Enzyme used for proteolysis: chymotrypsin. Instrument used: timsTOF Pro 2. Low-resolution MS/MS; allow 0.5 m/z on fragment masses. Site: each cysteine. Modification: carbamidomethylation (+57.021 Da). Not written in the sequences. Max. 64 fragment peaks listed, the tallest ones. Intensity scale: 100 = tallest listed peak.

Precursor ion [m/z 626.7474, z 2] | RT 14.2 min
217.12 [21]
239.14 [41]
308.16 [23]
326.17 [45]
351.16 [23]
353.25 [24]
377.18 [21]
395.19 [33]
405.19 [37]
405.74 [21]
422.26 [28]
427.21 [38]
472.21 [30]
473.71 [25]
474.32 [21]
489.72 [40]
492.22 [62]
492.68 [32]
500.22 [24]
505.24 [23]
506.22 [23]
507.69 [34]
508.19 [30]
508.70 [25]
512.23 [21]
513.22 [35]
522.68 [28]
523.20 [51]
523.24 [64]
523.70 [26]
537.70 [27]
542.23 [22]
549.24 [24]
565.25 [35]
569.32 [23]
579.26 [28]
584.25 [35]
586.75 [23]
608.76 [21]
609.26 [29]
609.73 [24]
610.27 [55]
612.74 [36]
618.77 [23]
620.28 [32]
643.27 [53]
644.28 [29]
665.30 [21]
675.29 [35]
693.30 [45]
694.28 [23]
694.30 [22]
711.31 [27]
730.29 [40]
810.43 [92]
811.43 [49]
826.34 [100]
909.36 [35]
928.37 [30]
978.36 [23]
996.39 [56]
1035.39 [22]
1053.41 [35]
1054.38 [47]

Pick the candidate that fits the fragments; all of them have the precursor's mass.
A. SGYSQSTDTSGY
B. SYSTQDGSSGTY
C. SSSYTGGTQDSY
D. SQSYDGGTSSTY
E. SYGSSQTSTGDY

Answer A: SGYSQSTDTSGY. Ion matches (b and y): 12 for A, 2 for B, 1 for C, 0 for D and 6 for E.

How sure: confident, 99%
Annotation:
y2: 239.14
b3: 308.16
y3: 326.17
b4-H2O: 377.18
b4: 395.19
y4: 427.21
b5-H2O: 505.24
b5-NH3: 506.22
b5: 523.24
y5: 542.23
b6: 610.27
y6: 643.27
y6 isotope: 644.28
b7-H2O: 693.30
b7: 711.31
y7: 730.29
b8: 826.34
b9-H2O: 909.36
y9-NH3: 928.37
b10-H2O: 996.39
b11-H2O: 1053.41